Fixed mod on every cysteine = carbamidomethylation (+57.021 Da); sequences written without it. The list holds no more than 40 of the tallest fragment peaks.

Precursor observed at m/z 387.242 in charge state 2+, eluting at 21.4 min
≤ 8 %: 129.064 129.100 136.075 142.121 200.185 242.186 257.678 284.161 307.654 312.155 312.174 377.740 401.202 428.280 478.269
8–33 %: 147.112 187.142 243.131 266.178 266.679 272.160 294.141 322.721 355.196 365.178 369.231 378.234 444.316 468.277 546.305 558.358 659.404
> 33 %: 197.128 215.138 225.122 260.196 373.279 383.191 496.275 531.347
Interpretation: EISAILK
Reliability: high
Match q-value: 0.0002
Fragment assignments: y1 at 147.112, a2 at 215.138, b2-18 at 225.122, y2-18 at 242.186, b2 at 243.131, y2 at 260.196, y5^2 at 266.178, internal-ISA at 272.160, b3-18 at 312.155, y6^2 at 322.721, y3 at 373.279, parent-18^2 at 378.234, b4-18 at 383.191, b4 at 401.202, y4 at 444.316, b5-18 at 496.275, y5 at 531.347

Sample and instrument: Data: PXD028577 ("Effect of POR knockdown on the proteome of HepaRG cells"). The sample was taken from Homo sapiens. Proteomic effects of CRISPR/Cas9-mediated POR knockdown in the human hepatic cell line HepaRG were studied. Two independent POR knockdown lines were compared with a vector control line using label-free LC-MS/MS, with three biological replicates each. Experimental condition: strain: HepaRG; material: differentiated HepaRG cells. Protein digestion was performed with trypsin. Note that the instrument was 6550 iFunnel Q-TOF LC/MS.